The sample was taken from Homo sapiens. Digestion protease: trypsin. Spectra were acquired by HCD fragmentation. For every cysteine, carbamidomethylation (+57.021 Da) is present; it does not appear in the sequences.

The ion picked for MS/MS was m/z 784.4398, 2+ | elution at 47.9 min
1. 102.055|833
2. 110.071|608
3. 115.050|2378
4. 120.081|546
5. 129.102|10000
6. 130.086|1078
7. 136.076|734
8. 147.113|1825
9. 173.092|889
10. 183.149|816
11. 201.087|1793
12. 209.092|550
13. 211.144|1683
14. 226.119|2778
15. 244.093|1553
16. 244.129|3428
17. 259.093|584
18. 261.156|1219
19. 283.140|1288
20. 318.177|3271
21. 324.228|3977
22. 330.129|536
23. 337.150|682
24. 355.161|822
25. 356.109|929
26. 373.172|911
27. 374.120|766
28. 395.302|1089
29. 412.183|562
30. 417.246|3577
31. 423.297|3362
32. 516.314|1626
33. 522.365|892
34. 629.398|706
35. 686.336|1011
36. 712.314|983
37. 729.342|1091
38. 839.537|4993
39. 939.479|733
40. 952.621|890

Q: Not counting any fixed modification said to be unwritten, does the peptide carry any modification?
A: Modified: yes (carbamylation on the N-terminus).

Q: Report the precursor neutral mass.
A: Neutral mass: 1566.865 Da; formula: (m/z − 1.00728) × 2.

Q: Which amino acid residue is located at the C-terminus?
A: It is lysine (K).

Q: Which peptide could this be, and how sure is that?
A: (+43.01)-AEEDKIPLLVVGNK
Estimated probability: 99%
Also possible: none found

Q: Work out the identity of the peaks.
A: 147.113 is y1, 261.156 is y2, 318.177 is y3, 417.246 is y4, 516.314 is y5, 629.398 is y6, 839.537 is y8, 952.621 is y9, 115.050 is b1, 244.093 is b2, 729.342 is b6, 939.479 is b8, 129.102 is y1-18, 130.086 is y1-17, 244.129 is y2-17, 712.314 is b6-17, 183.149 is internal-IP-28, 211.144 is internal-IP, 259.093 is internal-EE, 324.228 is internal-IPL, 355.161 is internal-EDK-18, 356.109 is internal-EED-18, 373.172 is internal-EDK, 374.120 is internal-EED, 423.297 is internal-PLLV, 522.365 is internal-PLLVV, 102.055 is immonium E